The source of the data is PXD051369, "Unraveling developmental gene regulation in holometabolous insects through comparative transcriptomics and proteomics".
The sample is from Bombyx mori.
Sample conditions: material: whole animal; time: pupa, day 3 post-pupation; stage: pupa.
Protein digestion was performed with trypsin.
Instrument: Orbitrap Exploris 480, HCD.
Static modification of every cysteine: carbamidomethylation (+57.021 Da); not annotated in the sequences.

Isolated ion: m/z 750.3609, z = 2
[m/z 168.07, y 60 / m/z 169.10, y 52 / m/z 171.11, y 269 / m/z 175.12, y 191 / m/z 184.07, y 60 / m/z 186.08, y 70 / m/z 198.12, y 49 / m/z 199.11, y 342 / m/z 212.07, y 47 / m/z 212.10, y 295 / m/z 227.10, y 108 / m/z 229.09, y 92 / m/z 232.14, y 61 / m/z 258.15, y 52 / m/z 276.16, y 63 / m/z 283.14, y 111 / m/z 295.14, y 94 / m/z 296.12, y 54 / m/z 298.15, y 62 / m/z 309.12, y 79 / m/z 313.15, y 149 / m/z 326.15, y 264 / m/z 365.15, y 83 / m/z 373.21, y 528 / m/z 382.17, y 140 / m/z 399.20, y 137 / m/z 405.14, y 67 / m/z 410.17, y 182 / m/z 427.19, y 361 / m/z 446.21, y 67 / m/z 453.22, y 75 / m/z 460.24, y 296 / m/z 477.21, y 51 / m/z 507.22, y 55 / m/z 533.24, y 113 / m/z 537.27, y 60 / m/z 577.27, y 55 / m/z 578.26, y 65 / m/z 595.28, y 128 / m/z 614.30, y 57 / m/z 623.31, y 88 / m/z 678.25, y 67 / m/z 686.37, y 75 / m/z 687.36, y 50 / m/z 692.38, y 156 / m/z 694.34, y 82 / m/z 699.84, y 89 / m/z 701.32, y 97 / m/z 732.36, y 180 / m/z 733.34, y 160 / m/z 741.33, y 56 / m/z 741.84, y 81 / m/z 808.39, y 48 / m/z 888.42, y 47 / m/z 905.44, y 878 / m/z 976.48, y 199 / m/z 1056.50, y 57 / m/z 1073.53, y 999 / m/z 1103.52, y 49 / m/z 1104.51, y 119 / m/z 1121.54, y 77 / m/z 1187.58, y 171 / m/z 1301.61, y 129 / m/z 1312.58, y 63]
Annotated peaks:
ion	m/z
y2 +EK	276.16
y3 +P	373.21
y4 +S	460.24
y5 +Y	623.31
y6 +A	694.34
y7 +N	808.39
y8 +P	905.44
y8++	453.22
y9 +A	976.48
y10 +P	1073.53
y10++	537.27
y11 +N	1187.58
y12 +N	1301.61
y13++ +P	699.84
b2 +TP	199.11
b3 +N	313.15
b4 +N	427.19
b6 +PA	595.28
y2-H2O	258.15
y10-NH3	1056.50
b3-H2O	295.14
b3-NH3	296.12
b4-NH3	410.17
b5-NH3	507.22
b6-H2O	577.27
b6-NH3	578.26
a2	171.11
a4	399.20
int PA	169.10
int PN	212.10
int PE	227.10
int NN	229.09
int NPA	283.14
int PNN	326.15
int PNAYS	533.24
int PAPNAY	614.30
Plausible peptides:
1. TPNNPAPNAYSPEK (prob. 0.99)
Modifications: none; Elemental formula: C65H98N18O23; Calculated monoisotopic mass: 1498.7052 Da; Error: +1.3 ppm; Intensity explained: 74%; Bond coverage: 12 of 13; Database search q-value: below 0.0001; Precursor neutral mass: 1498.707 Da; Residues the ladder does not order: E13-K14